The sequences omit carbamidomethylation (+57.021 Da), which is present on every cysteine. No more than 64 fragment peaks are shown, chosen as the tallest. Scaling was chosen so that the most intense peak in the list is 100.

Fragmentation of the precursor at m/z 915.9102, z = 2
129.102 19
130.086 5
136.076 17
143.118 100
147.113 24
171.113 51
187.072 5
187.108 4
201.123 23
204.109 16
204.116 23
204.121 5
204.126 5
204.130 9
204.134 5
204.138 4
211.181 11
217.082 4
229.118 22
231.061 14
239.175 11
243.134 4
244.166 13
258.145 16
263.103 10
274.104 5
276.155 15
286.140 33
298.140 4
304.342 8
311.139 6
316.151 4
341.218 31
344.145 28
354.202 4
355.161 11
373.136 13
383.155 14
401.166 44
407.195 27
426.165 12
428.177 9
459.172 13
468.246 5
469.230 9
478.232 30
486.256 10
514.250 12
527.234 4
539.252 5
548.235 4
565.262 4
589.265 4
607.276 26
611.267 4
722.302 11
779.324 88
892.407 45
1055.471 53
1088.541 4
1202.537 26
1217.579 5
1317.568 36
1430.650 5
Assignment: GIDDLDFYIGDEAMEK (very strong)
Mods: none | Chemical formula: C80H119N17O30S | Precursor error: +1.6 ppm | Precursor neutral mass: 1829.806 Da | Residues the ladder does not order: G1-I2
Assignments: 143.12 [a(2)] | 779.32 [y(7)] | 1055.47 [y(9)] | 171.11 [b(2)] | 892.41 [y(8)] | 401.17 [b(4)] | 1317.57 [y(11)] | 286.14 [b(3)] | 478.23 [y(4)] | 344.15 [IDD internal] | 407.20 [y(3)] | 607.28 [y(5)] | 1202.54 [y(10)] | 147.11 [y(1)] | 201.12 [ID-CO internal] | 229.12 [ID internal] | 129.10 [y(1)-H2O] | 136.08 [Imm-Y] | 258.15 [a(3)] | 276.16 [y(2)] | 231.06 [DD internal] | 383.16 [b(4)-H2O] | 373.14 [GDEA internal] | 459.17 [DDLD internal] | 514.25 [b(5)] | 426.17 [DFY internal] | 722.30 [y(6)] | 263.10 [DF internal] | 486.26 [a(5)] | 311.14 [FY internal] | 130.09 [y(1)-NH3] | 1430.65 [y(12)] | 539.25 [LDFY internal] | 589.27 [y(5)-H2O] | 611.27 [b(6)-H2O]

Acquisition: The proteins had been digested by trypsin. Spectrometer: Q Exactive.